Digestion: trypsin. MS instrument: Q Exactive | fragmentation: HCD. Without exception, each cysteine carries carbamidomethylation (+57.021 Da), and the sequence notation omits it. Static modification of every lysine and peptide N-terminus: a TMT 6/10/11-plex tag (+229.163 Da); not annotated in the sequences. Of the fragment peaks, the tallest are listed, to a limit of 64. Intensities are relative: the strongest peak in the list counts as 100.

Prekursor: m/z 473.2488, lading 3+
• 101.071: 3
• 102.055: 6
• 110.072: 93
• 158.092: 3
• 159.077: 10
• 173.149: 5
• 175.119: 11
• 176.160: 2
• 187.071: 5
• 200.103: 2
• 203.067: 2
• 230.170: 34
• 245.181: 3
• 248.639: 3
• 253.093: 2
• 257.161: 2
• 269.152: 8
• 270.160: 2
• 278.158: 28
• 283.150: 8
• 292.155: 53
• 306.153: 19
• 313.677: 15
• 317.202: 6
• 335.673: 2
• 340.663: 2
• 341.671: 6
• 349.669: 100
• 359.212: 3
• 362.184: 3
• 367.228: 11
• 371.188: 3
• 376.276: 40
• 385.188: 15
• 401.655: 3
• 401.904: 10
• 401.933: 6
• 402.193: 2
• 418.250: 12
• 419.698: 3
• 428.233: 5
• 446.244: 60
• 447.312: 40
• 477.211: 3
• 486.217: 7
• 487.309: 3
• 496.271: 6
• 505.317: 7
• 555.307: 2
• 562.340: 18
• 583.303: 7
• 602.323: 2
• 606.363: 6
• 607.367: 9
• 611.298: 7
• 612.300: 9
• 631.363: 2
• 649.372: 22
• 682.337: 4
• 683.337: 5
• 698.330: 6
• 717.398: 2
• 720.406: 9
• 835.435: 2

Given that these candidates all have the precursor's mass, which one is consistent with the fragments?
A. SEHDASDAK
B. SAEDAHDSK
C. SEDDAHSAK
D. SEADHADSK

It's A: SEHDASDAK.

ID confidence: 99%
Annotation: {"376.276": "y1", "447.312": "y2", "562.340": "y3", "649.372": "y4", "720.406": "y5", "835.435": "y6", "317.202": "b1", "446.244": "b2", "583.303": "b3", "292.155": "b3++", "698.330": "b4", "349.669": "b4++", "385.188": "b5++", "486.217": "b7++", "631.363": "y4-H2O", "428.233": "b2-H2O", "283.150": "b3-H2O++", "340.663": "b4-H2O++", "419.698": "b6-H2O++", "477.211": "b7-H2O++", "418.250": "a2", "555.307": "a3", "159.077": "int(AS)", "187.071": "int(DA)", "203.067": "int(SD)", "253.093": "int(HD)", "102.055": "imm E", "110.072": "imm H", "230.170": "whole tag"}